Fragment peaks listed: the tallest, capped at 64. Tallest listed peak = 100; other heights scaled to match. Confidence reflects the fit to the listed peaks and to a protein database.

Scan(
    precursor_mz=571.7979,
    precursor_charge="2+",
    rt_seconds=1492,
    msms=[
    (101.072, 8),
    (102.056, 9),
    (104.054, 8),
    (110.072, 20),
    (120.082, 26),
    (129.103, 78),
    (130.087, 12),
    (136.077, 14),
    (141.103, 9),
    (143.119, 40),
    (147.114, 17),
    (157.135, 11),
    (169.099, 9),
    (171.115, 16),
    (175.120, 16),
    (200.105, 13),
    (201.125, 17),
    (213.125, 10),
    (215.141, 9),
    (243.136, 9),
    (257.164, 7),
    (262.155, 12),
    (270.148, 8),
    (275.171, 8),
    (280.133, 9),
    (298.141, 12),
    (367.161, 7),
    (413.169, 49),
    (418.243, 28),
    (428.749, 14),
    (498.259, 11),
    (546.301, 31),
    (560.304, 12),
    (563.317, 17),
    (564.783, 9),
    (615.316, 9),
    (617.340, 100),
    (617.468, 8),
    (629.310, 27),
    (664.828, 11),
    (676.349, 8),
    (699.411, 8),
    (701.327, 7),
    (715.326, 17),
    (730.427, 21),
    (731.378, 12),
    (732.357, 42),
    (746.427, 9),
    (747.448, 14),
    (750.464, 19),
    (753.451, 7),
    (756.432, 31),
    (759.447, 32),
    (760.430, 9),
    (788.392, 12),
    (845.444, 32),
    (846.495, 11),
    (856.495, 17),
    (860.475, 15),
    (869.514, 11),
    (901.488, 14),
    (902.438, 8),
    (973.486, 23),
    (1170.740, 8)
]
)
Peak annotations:
- 175.120: y1+
- 262.155: y2+
- 418.243: y4+
- 546.301: y5+
- 617.340: y6+
- 730.427: y7+
- 298.141: b3+
- 413.169: b4+
- 280.133: b3-H2O+
- 270.148: a3+
- 101.072: Imm-Q
Top candidate: (pyro)-QSVDIAQGVSR
Estimated probability: 99%
Other possibilities: none close
Elemental formula: C47H79N15O18; Calculated monoisotopic mass: 1141.5728 Da; Precursor error: +7.4 ppm; Explained intensity: 26%; Bond coverage: 7 of 10; Source protein: S-adenosylmethionine synthase (metK, A0A4P6HGM5); Residues: 103-113; Order not shown by the fragments: Q1-V3, G8-V9
Looks chimeric with: AVKLSQELLGDGEVQK/3 at m/z 571.99, with y1+ 147.114, b2+ 171.115, y2+ 275.171, y5+ 560.304, y7+ 732.357, b7+ 756.432, y8+ 845.444, b8+ 869.514

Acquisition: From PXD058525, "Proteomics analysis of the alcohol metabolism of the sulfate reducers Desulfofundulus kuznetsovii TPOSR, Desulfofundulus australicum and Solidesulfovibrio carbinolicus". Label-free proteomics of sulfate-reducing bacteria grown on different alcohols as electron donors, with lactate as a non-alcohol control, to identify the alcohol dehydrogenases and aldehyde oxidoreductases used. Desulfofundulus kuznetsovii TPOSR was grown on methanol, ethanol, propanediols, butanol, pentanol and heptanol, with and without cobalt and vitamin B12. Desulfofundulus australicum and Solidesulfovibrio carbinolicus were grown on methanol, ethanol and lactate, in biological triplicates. Conditions of this sample: material: cells; genotype: wild type; treatment: electron donor: methanol; dose: 20 mM; medium: sulfate basal medium with cobalt and vitamin B12; time: mid-exponential phase. The proteins had been digested by trypsin. The spectra come from Orbitrap Exploris 480, and fragmentation was by HCD.